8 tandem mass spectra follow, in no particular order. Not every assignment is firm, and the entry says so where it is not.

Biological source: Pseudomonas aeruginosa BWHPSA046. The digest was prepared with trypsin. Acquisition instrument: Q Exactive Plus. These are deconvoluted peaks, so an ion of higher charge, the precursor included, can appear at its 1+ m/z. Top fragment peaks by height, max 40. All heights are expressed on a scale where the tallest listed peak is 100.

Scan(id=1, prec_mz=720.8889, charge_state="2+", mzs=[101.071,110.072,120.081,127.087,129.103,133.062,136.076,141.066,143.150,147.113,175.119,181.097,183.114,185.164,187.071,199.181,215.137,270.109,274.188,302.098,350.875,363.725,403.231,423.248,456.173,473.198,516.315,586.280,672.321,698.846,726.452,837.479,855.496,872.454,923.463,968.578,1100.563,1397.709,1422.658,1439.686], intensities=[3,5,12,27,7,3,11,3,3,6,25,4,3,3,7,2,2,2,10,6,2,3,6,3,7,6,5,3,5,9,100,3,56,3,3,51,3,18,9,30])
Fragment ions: none
Likeliest peptide: unknown

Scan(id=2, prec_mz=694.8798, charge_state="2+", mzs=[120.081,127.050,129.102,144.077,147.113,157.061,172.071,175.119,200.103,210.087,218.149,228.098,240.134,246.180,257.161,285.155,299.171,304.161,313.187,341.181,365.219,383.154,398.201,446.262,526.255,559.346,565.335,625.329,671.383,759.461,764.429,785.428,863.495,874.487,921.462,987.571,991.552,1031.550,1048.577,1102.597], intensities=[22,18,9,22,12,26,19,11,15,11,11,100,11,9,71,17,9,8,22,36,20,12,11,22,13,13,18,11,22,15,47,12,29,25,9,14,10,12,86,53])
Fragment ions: 147.113 [y(1)] | 218.149 [y(2)] | 365.219 [y(3)] | 565.335 [y(5)] | 764.429 [y(7)] | 863.495 [y(8)] | 991.552 [y(9)] | 1048.577 [y(10)] | 157.061 [b(1)] | 228.098 [b(2)] | 341.181 [b(3)] | 398.201 [b(4)] | 526.255 [b(5)] | 625.329 [b(6)] | 129.102 [y(1)-H2O] | 1031.550 [y(10)-NH3] | 210.087 [b(2)-H2O] | 200.103 [a(2)] | 313.187 [a(3)] | 285.155 [internal GQV] | 299.171 [internal IGQ] | 120.081 [imm. F]
Likeliest peptide: (+27.99)-QAIGQVAQSLFAK
Match confidence: 90%
Modifications: formylation on the N-terminus
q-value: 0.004
Protein: Arginine deiminase (arcA, P13981)

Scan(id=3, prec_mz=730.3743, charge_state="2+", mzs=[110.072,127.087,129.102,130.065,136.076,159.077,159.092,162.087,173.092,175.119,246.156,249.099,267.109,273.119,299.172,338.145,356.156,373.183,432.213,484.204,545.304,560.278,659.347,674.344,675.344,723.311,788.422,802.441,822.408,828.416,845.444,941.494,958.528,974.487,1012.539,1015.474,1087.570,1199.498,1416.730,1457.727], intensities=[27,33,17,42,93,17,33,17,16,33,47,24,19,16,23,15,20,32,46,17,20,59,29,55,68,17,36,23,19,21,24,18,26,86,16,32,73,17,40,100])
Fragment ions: 175.119 [y(1)] | 432.213 [y(3)] | 545.304 [y(4)] | 674.344 [y(5)] | 845.444 [y(6)] | 958.528 [y(7)] | 173.092 [b(2)] | 828.416 [y(6)-NH3] | 941.494 [y(7)-NH3] | 1012.539 [y(8)-NH3] | 484.204 [b(5)-H2O]
Likeliest peptide: ATEEAIK(+43.01)ELQER
Match confidence: 90%
Modifications: carbamylation on K7
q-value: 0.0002

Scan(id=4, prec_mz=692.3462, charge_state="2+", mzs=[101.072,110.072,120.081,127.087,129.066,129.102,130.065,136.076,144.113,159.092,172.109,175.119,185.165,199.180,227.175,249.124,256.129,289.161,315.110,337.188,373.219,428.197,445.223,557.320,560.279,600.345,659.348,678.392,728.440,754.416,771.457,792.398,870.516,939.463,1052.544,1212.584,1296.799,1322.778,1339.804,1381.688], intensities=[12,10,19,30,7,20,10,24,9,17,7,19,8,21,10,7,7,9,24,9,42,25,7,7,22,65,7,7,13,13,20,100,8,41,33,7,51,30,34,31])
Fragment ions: 175.119 [y(1)] | 792.398 [y(8)] | 939.463 [y(9)] | 1052.544 [y(10)] | 1212.584 [y(11)] | 445.223 [b(3)] | 315.110 [b(2)-NH3] | 428.197 [b(3)-NH3] | 144.113 [a(1)] | 120.081 [imm. F] | 136.076 [imm. Y]
Likeliest peptide: K(+43.01)C(+57.02)LFPAAGYGTR
Match confidence: 35%
Close rivals: (+43.01)-KC(+57.02)LFPAAGYGTR, probability 5%

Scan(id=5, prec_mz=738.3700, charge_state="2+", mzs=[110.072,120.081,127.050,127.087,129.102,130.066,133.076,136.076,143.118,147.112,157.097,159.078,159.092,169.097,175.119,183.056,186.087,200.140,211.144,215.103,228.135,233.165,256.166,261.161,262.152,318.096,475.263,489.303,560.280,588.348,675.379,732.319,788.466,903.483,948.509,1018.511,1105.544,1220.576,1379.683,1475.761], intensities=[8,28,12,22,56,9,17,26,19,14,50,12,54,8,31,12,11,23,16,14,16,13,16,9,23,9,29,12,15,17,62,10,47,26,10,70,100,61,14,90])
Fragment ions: 175.119 [y(1)] | 262.152 [y(2)] | 475.263 [y(4)] | 588.348 [y(5)] | 675.379 [y(6)] | 788.466 [y(7)] | 903.483 [y(8)] | 1018.511 [y(9)] | 1105.544 [y(10)] | 1220.576 [y(11)] | 157.097 [b(2)] | 256.166 [b(3)] | 129.102 [a(2)] | 200.140 [internal LN-CO] | 215.103 [internal VD] | 228.135 [internal LN] | 318.096 [internal DSN(+0.98)]
Likeliest peptide: GVVDSN(+0.98)DLSLNVSR
Match confidence: 99%
Modifications: deamidation on N6
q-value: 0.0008
Protein: Chaperone protein HtpG (htpG, Q9I3C5)

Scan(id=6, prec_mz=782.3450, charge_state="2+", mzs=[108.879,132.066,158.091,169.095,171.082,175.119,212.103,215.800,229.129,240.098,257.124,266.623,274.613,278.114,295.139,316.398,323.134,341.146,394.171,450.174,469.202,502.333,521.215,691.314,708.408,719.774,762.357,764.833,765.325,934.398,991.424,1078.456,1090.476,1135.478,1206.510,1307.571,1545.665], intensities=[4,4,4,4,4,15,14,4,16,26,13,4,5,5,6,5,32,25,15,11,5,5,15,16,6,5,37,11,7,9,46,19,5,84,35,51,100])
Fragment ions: none
Likeliest peptide: none found

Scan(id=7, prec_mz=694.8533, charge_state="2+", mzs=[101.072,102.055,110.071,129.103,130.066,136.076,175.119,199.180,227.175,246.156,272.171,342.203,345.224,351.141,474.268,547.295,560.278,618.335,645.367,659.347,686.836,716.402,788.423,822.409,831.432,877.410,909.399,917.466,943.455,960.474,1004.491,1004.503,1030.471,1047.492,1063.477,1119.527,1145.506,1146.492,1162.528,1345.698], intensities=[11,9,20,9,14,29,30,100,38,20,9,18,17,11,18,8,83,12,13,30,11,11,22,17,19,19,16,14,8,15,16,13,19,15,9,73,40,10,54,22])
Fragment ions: 175.119 [y(1)] | 345.224 [y(3)] | 474.268 [y(4)] | 645.367 [y(5)] | 716.402 [y(6)] | 831.432 [y(7)] | 960.474 [y(8)] | 1162.528 [y(10)] | 227.175 [b(2)] | 342.203 [b(3)] | 943.455 [y(8)-NH3] | 1030.471 [y(9)-NH3] | 1145.506 [y(10)-NH3] | 199.180 [a(2)] | 102.055 [imm. E]
Likeliest peptide: LLDSEDAK(+43.01)EGLR
Match confidence: 90%
Modifications: carbamylation on K8
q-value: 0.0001

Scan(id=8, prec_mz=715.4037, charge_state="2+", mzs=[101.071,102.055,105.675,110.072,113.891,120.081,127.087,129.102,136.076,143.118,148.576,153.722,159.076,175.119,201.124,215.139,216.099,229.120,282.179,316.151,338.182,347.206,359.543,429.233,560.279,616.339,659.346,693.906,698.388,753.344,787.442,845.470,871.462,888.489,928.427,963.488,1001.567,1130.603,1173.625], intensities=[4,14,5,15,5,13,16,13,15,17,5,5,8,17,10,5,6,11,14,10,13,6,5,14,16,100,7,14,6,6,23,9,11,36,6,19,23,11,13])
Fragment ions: 175.119 [y(1)] | 347.206 [y(3)] | 616.339 [y(6)] | 787.442 [y(7)] | 888.489 [y(8)] | 1001.567 [y(9)] | 1130.603 [y(10)] | 201.124 [b(2)] | 429.233 [b(4)] | 871.462 [y(8)-NH3] | 282.179 [b(3)-H2O] | 215.139 [internal LT] | 229.120 [internal VE] | 316.151 [internal SVE] | 102.055 [imm. E]
Likeliest peptide: LSVELTK(+43.01)PTATAR
Match confidence: 90%
Modifications: carbamylation on K7
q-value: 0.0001